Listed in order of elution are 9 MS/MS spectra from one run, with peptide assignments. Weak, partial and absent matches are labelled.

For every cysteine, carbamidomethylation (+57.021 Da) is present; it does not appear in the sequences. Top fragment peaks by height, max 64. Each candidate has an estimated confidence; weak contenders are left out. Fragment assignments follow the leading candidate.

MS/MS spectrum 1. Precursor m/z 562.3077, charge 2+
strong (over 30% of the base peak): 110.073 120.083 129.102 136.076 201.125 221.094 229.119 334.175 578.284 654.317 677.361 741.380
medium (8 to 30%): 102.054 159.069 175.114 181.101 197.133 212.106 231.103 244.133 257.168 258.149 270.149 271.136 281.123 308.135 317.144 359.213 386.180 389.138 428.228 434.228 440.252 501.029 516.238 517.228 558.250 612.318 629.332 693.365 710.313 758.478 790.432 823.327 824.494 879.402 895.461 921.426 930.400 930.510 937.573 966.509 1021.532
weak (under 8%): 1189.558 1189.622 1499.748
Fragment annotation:
434.228,y4+
578.284,y6+
677.361,y7+
790.432,y8+
221.094,b2+
334.175,b3+
317.144,internal GSAT
136.076,immonium Y
Best match: GYILVGSATSR - 99%
Elemental formula: C49H82N14O16
Error: -2.2 ppm
Organism: Oryctolagus cuniculus
Precursor neutral mass: 1122.601 Da

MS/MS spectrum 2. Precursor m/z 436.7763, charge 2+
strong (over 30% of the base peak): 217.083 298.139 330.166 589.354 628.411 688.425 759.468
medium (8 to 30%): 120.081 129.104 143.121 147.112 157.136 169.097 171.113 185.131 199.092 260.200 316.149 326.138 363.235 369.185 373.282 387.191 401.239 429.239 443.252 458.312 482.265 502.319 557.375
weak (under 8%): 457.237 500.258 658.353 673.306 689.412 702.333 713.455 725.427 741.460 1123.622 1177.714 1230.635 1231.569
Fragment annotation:
147.112,y1+
260.200,y2+
373.282,y3+
502.319,y4+
589.354,y5+
688.425,y6+
759.468,y7+
185.131,b2+
129.104,y1-H2O+
741.460,y7-H2O+
482.265,b5-H2O+
157.136,a2+
171.113,internal AV
217.083,internal SE
298.139,internal VSE-H2O
316.149,internal VSE
330.166,internal SEL
387.191,internal AVSE
443.252,internal SELL
Best match: IAVSELLK - 99%
Elemental formula: C40H73N9O12
Error: +0.2 ppm
Organism: Oryctolagus cuniculus
Precursor neutral mass: 871.538 Da

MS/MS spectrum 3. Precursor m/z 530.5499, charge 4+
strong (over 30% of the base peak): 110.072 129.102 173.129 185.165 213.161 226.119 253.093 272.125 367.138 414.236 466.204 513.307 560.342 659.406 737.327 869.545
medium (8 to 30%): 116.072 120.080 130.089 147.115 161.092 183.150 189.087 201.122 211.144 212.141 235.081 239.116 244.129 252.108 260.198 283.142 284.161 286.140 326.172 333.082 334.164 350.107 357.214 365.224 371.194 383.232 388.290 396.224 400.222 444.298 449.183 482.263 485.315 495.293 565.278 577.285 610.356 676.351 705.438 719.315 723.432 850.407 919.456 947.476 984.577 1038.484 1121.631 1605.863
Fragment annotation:
147.115,y1+
260.198,y2+
388.290,y3+
560.342,y5+
659.406,y6+
869.545,y8+
984.577,y9+
1121.631,y10+
1605.863,y15+
213.161,b2+
129.102,y1-H2O+
130.089,y1-NH3+
485.315,y4-H2O+
383.232,b4-H2O+
185.165,a2+
272.125,internal GDV
286.140,internal IGD
326.172,internal DPI
357.214,internal DKL
367.138,internal NHD
371.194,internal GDVV
400.222,internal VGDK
414.236,internal GDKL
466.204,internal VNHD
482.263,internal PIVGD
610.356,internal PIVGDK
110.072,immonium H
Best match: LVTSIGDVVNHDPIVGDKLK - 99%
Elemental formula: C94H159N25O30
Error: +1.0 ppm
Organism: Oryctolagus cuniculus
Precursor neutral mass: 2118.170 Da

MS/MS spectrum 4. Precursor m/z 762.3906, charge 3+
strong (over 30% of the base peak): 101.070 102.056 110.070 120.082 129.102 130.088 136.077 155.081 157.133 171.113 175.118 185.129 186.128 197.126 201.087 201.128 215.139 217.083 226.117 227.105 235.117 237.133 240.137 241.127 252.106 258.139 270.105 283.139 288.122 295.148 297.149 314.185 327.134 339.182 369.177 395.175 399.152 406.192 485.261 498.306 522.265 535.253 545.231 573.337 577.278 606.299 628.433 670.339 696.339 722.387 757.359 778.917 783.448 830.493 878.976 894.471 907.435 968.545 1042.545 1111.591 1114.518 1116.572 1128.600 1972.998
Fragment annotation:
175.118,y1+
628.433,y5+
1128.600,y10+
722.387,y13++
778.917,y14++
878.976,y16++
1972.998,y18+
185.129,b2+
1042.545,b10+
498.306,y4-NH3+
783.448,y7-NH3+
1111.591,y10-NH3+
157.133,a2+
288.122,internal SEA
101.070,immonium Q
102.056,immonium E
Best match: IAQSEAELISDEAQGDLALRR - 90%
Elemental formula: C95H161N29O36
Error: -7.0 ppm
Organism: Oryctolagus cuniculus
Precursor neutral mass: 2284.150 Da

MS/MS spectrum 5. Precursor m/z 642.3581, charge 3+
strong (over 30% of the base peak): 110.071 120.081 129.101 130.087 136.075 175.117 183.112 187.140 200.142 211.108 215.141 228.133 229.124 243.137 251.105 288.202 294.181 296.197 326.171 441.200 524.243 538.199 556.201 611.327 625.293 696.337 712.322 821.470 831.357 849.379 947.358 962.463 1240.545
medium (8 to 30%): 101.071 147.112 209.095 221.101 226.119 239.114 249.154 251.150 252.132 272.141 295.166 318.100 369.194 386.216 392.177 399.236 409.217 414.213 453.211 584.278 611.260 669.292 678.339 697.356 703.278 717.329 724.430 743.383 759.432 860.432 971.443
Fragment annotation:
175.117,y1+
386.216,y3+
611.327,y5+
821.470,y7+
414.213,b3+
272.141,y2-NH3+
369.194,y3-NH3+
697.356,b6-H2O+
860.432,b7-H2O+
101.071,immonium Q
110.071,immonium H
136.075,immonium Y
Best match: IYHTISYLLPLPQPNR - 90%
Elemental formula: C91H141N23O23
Error: -2.4 ppm
Organism: Oryctolagus cuniculus
Precursor neutral mass: 1924.052 Da

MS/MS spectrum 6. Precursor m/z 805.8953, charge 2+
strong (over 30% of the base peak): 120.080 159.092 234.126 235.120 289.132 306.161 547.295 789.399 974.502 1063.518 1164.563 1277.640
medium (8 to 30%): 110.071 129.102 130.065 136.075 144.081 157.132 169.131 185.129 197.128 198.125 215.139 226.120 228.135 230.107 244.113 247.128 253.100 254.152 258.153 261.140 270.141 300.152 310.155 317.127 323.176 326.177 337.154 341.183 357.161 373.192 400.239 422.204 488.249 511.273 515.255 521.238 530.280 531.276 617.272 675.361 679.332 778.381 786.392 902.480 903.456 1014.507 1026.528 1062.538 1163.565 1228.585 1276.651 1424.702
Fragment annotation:
547.295,y4+
675.361,y5+
789.399,y6+
902.480,y7+
1163.565,y9+
1276.651,y10+
1063.518,b8+
530.280,b4-H2O+
306.161,a2+
120.080,immonium F
159.092,immonium W
1164.563,y9+ iso1
Best match: WFLTCINQPQFR at M+1 - 60%
Precursor neutral mass: 1609.776 Da (M+1 peak)

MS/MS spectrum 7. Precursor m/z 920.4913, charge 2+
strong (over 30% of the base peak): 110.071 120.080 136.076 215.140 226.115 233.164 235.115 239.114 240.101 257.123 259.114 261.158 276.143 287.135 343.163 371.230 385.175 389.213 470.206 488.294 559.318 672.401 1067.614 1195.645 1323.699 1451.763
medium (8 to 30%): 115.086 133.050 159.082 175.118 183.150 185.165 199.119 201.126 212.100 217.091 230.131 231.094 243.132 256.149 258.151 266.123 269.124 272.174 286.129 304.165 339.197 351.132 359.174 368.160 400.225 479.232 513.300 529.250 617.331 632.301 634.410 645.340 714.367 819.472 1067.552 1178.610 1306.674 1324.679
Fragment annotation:
175.118,y1+
304.165,y2+
559.318,y5+
672.401,y6+
819.472,y7+
1195.645,y10+
1323.699,y11+
1451.763,y12+
261.158,b2+
389.213,b3+
645.340,b5+
287.135,y2-NH3+
400.225,y3-NH3+
1178.610,y10-NH3+
1306.674,y11-NH3+
233.164,a2+
120.080,immonium F
Best match: LFQQQQFTFIAALER - 99%
Elemental formula: C86H130N22O23
Error: +0.1 ppm
Organism: Oryctolagus cuniculus
Precursor neutral mass: 1838.968 Da

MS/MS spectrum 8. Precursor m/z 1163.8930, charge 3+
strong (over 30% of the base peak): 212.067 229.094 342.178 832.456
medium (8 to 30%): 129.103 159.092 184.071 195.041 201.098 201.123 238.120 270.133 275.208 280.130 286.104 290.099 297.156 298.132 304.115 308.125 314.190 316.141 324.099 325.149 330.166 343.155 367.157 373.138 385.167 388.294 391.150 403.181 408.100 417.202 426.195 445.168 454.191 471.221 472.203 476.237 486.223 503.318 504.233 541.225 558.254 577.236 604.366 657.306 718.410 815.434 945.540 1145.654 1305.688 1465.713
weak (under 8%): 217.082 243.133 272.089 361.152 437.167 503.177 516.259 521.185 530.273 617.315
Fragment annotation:
275.208,y2+
388.294,y3+
503.318,y4+
604.366,y5+
718.410,y6+
832.456,y7+
945.540,y8+
1145.654,y10+
1305.688,y11+
1465.713,y12+
229.094,b2+
342.178,b3+
471.221,b4+
657.306,b5+
129.103,y1-H2O+
815.434,y7-NH3+
212.067,b2-NH3+
325.149,b3-NH3+
454.191,b4-NH3+
201.098,a2+
201.123,internal LS
217.082,internal TD
243.133,internal LE
272.089,internal SSD-H2O
286.104,internal STD-H2O
290.099,internal SSD
304.115,internal STD
324.099,internal YC
330.166,internal TDL
361.152,internal WSS
391.150,internal SSTD
403.181,internal LSSD
408.100,internal CCS
417.202,internal STDL
445.168,internal NNTD
521.185,internal CCSL
159.092,immonium W
Best match: NNLEWSSTDLLSSDLSVYCCSLLNNTDLKK - 90%
Elemental formula: C148H237N39O54S2
Error: +3.8 ppm
Precursor neutral mass: 3488.657 Da

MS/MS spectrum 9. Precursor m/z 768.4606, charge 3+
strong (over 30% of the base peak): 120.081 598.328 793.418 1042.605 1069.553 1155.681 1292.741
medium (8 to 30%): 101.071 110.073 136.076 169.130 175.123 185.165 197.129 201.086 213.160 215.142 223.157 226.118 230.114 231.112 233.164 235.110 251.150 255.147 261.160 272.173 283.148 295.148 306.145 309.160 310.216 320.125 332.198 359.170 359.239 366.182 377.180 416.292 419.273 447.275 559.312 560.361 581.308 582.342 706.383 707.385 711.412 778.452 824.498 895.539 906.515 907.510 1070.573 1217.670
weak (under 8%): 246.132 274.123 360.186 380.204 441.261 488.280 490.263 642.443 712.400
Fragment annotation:
272.173,y2+
598.328,y5+
711.412,y6+
824.498,y7+
895.539,y8+
1042.605,y9+
1155.681,y10+
1292.741,y11+
213.160,b2+
255.147,y2-NH3+
581.308,y5-NH3+
185.165,a2+
332.198,internal IFA
359.170,internal FTQ-H2O
377.180,internal FTQ
490.263,internal LFTQ
101.071,immonium Q
110.073,immonium H
120.081,immonium F
Best match: VLFTQLPVLHIFAIIPTQPR - 90%
Elemental formula: C112H179N27O25
Error: +1.5 ppm
Organism: Oryctolagus cuniculus
Precursor neutral mass: 2302.360 Da

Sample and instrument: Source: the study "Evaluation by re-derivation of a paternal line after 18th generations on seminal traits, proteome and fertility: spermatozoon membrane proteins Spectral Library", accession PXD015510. The sample comes from Oryctolagus cuniculus cuniculus. The study asks whether 18 generations of selection for daily growth in a paternal rabbit line changed seminal traits, seminal plasma and sperm proteome, and fertility, comparing two groups re-derived from vitrified embryos. This dataset is the spectral library for spermatozoon membrane proteins, built from a pool of all membrane samples. Pooled sperm membrane protein extracts resolved by 1D SDS-PAGE, 5 gel slices in-gel trypsin digested; nanoLC C18 30-min gradient on TripleTOF 5600, data-dependent acquisition for SWATH spectral library. Experimental condition: strain: paternal line R; material: spermatozoa. The enzyme used for digestion was trypsin. Tandem mass spectra were obtained on TripleTOF 5600.